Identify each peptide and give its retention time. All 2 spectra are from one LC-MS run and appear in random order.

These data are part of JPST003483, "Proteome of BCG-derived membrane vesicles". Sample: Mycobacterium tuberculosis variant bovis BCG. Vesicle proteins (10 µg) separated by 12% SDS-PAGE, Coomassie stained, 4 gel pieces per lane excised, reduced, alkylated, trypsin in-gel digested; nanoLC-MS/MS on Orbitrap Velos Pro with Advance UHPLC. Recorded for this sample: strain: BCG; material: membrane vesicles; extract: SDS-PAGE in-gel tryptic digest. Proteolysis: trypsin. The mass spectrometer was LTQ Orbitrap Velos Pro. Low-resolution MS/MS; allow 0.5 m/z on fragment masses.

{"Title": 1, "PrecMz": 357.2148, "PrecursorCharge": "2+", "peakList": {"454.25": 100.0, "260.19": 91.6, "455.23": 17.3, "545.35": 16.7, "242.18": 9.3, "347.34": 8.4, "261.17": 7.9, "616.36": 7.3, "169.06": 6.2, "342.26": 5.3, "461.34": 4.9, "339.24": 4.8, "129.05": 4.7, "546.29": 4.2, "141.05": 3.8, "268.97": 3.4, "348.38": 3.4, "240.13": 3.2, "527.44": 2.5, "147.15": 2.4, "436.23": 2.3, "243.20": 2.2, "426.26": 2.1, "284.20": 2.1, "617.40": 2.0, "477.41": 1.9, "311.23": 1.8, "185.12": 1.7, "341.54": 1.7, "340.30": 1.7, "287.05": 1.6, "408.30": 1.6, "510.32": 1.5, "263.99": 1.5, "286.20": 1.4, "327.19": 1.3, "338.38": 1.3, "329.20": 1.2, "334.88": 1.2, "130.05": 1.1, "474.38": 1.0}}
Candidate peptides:
  PAAVDLK: near certain
Labelled peaks:
| m/z | ion |
|---|---|
| 454.25 | b5 |
| 260.19 | y2 |
| 455.23 | b5 M+1 |
| 545.35 | y5 |
| 242.18 | y2-H2O |
| 616.36 | y6 |
| 169.06 | b2 |
| 339.24 | b4 |
| 129.05 | y1-H2O |
| 546.29 | y5 M+1 |
| 141.05 | a2 |
| 240.13 | b3 |
| 147.15 | y1 |
| 436.23 | b5-H2O |
| 426.26 | a5 |
| 617.40 | y6 M+1 |
RT: 28.0 min

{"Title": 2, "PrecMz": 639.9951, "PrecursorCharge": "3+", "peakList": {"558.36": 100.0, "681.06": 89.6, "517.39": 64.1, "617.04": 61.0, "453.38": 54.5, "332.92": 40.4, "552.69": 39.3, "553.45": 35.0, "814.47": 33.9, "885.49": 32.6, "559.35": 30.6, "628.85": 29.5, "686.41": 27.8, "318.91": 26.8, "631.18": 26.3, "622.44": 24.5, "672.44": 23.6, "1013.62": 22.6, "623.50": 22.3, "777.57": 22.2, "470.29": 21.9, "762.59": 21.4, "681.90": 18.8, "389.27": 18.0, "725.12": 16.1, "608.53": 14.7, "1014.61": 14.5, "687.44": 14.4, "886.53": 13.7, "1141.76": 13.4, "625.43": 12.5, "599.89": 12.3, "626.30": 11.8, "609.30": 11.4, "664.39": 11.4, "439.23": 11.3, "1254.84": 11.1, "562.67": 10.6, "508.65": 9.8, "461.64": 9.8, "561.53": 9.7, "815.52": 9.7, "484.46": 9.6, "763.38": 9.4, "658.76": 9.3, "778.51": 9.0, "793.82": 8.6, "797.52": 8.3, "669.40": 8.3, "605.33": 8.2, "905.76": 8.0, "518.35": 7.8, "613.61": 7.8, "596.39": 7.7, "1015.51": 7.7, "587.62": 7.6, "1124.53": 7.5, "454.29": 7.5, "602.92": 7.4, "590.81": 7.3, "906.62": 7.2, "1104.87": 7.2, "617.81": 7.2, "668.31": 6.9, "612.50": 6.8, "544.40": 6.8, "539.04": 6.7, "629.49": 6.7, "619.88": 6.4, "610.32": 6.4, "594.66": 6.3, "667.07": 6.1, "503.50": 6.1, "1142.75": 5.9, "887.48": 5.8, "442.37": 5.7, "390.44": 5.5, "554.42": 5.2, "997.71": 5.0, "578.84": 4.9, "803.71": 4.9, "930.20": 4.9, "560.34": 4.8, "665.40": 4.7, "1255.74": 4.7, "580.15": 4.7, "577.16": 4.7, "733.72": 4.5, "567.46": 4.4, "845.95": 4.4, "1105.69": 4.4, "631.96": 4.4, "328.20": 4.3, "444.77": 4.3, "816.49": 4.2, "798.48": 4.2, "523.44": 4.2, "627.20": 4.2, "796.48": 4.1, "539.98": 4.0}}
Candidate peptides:
  RANQH(cam)LQQAQQPQTGR: very likely
Labelled peaks:
| m/z | ion |
|---|---|
| 558.36 | y5 |
| 681.06 | b11²⁺ |
| 517.39 | b8²⁺ |
| 617.04 | b10²⁺ |
| 453.38 | b7²⁺ |
| 332.92 | b5²⁺ |
| 552.69 | b9²⁺ |
| 814.47 | y7 |
| 885.49 | y8 |
| 559.35 | y5 M+1 |
| 686.41 | y6 |
| 1013.62 | y9 |
| 777.57 | b6 |
| 470.29 | b4 |
| 389.27 | b6²⁺ |
| 725.12 | y12²⁺ |
| 1014.61 | y9 M+1 |
| 687.44 | y6 M+1 |
| 886.53 | y8 M+1 |
| 1141.76 | y10 |
| 664.39 | b5 |
| 1254.84 | y11 |
| 815.52 | y7 M+1 |
| 778.51 | b6 M+1 |
| 669.40 | y6-NH3 |
| 1142.75 | y10 M+1 |
| 665.40 | b5 M+1 |
| 1255.74 | y11 M+1 |
| 845.95 | y14²⁺ |
| 796.48 | y7-H2O |
RT: 16.1 min